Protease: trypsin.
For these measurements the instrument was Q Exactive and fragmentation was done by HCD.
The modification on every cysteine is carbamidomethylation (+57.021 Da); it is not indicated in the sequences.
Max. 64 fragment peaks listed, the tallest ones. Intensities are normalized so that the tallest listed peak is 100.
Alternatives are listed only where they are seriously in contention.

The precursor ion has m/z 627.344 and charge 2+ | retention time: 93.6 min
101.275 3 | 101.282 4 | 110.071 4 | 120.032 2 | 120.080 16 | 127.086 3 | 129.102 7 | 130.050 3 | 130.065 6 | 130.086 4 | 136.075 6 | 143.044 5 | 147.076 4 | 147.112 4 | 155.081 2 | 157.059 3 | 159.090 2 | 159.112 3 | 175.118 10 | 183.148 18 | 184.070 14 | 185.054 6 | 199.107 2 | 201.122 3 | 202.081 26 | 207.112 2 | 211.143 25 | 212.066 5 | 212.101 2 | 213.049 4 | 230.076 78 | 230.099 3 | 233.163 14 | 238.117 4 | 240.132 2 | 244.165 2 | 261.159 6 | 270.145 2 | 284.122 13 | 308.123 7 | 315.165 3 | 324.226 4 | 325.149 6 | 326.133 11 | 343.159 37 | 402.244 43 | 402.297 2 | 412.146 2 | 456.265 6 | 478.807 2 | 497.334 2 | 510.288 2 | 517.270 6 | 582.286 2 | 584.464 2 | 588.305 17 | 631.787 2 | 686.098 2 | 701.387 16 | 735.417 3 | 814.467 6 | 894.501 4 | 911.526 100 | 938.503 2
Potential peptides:
1. NDIPLIADGGIR: 99%
PTMs: none
Monoisotopic mass: 1252.6776 Da
Share of listed intensity explained: 69%
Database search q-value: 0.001
Ion assignments: y1 +R (175.12); y4 +GGI (402.24); y5 +D (517.27); y6 +A (588.31); y7 +I (701.39); y8 +L (814.47); y9 +P (911.53); y9(2+) (456.27); b2 +ND (230.08); b3 +I (343.16); y9-NH3 (894.50); b2-H2O (212.07); b2-NH3 (213.05); b3-H2O (325.15); b3-NH3 (326.13); a2 (202.08); a3 (315.17); internal IP-CO (183.15); internal IP (211.14); internal IPL (324.23); internal PLIAD (510.29)